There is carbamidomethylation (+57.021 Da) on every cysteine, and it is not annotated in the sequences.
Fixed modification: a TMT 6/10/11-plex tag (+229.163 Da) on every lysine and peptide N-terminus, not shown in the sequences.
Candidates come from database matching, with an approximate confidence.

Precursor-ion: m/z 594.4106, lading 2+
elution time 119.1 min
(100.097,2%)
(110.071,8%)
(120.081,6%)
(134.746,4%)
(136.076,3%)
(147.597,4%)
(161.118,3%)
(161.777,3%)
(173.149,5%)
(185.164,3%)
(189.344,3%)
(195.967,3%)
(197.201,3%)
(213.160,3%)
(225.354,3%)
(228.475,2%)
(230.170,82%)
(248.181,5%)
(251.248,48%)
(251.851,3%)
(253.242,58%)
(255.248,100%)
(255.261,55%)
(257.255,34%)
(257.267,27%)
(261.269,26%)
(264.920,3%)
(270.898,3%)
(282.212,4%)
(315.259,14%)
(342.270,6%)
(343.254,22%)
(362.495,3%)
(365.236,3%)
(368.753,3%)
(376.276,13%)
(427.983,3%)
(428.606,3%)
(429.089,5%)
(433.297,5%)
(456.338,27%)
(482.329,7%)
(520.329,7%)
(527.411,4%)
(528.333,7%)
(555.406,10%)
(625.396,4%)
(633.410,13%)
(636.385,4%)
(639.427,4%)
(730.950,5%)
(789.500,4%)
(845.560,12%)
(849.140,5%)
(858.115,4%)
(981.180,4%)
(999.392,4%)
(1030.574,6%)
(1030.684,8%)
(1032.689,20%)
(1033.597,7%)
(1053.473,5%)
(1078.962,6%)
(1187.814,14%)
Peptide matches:
  ILVLSGK, probability 50%
  LIVLSGK, probability 50%
Mass alone cannot separate the I and L versions.
Precursor neutral mass: 1186.807 Da
Assignments, taking the likeliest candidate:
* 376.276 = y(1)+
* 433.297 = y(2)+
* 520.329 = y(3)+
* 633.410 = y(4)+
* 845.560 = y(6)+
* 343.254 = b(1)+
* 456.338 = b(2)+
* 555.406 = b(3)+
* 315.259 = a(1)+
* 527.411 = a(3)+
* 1187.814 = parent+
* 230.170 = cleaved tag

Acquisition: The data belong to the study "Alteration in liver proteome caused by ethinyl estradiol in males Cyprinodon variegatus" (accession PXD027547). Sample: Cyprinodon variegatus. The study asks how the synthetic estrogen ethinyl estradiol changes the liver proteome of adult male sheepshead minnow. Fish were exposed to 100 ng/L ethinyl estradiol or a DMSO solvent control for 7 days. Five pools per treatment, each of three fish, were labelled in one TMT10-plex set and split into 8 fractions. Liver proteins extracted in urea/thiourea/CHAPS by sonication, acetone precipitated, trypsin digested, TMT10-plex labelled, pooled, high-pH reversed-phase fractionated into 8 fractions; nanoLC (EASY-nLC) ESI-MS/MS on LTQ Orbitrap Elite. The sample: run type: fraction series; material: liver; sex: male; TMT mix: 5 ethinyl estradiol 100 ng/L pools and 5 solvent control (DMSO) pools; time: 7 days exposure. Protease used: trypsin. The instrument was LTQ Orbitrap Elite.